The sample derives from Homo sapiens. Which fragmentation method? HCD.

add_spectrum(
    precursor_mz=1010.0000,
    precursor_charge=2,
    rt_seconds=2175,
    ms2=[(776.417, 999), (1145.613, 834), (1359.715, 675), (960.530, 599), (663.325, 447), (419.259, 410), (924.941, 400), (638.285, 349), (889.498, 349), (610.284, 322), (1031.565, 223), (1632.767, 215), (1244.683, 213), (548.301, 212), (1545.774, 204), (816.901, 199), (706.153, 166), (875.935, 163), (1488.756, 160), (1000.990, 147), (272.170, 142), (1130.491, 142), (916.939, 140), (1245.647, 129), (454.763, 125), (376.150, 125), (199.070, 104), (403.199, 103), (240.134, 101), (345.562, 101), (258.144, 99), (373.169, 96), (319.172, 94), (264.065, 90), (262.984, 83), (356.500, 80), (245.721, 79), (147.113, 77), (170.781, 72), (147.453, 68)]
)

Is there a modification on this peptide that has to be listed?
No.

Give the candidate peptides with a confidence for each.
1) GLSESGEDVNAAILDESGKK - secure

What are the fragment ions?
- 147.113: y1
- 419.259: y4
- 548.301: y5
- 663.325: y6
- 776.417: y7
- 889.498: y8
- 960.530: y9
- 1031.565: y10
- 1145.613: y11
- 1244.683: y12
- 1359.715: y13
- 1488.756: y14
- 1545.774: y15
- 816.901: y16^2
- 924.941: y18^2
- 258.144: b3
- 1130.491: b12
- 240.134: b3-H2O
- 1000.990: precursor-H2O^2

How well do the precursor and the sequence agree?
A theoretical m/z of 1009.9975 puts the error at +2.5 ppm.

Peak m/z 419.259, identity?
For m/z 419.259, the assignment is y4: the last 4 residues (SGKK), charge 1+.